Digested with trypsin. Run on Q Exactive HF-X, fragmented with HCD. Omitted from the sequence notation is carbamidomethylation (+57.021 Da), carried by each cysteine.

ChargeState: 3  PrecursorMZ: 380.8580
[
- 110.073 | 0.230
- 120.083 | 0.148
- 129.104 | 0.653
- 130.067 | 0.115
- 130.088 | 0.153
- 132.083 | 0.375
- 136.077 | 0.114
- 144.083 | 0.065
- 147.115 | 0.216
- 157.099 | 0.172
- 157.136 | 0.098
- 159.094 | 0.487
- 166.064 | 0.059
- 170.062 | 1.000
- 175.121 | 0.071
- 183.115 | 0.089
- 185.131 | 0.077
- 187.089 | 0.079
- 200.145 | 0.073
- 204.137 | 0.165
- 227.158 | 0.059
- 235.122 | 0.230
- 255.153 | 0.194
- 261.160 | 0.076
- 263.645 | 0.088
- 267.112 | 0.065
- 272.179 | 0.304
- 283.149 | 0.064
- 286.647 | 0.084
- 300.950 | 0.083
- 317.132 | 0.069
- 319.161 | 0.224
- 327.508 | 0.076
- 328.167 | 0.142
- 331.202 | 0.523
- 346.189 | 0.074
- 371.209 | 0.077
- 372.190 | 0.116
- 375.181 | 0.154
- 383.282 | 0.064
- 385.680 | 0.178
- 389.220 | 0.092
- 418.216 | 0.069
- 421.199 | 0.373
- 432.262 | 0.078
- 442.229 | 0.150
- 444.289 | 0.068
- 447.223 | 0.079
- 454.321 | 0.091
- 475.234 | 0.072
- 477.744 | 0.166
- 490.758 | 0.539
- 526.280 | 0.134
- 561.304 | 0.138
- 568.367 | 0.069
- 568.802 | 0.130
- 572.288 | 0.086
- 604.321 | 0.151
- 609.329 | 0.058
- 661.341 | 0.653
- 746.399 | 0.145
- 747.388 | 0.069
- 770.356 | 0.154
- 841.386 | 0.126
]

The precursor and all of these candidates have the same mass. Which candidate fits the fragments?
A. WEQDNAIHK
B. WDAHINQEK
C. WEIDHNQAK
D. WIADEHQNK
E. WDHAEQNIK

D, which is WIADEHQNK.

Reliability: high, 99%
Peak assignments: 129.104 y1-H2O; 159.094 imm(W); 421.199 y7(2+); 272.179 a2; 110.073 imm(H); 319.161 y5-H2O(2+); 147.115 y1; 385.680 y6(2+); 477.744 y8(2+); 375.181 prec-NH3(3+); 770.356 y6; 130.088 y1-NH3; 328.167 y5(2+); 526.280 y4; 841.386 y7; 372.190 y3-NH3; 389.220 y3; 263.645 y4(2+); 371.209 b3; 261.160 y2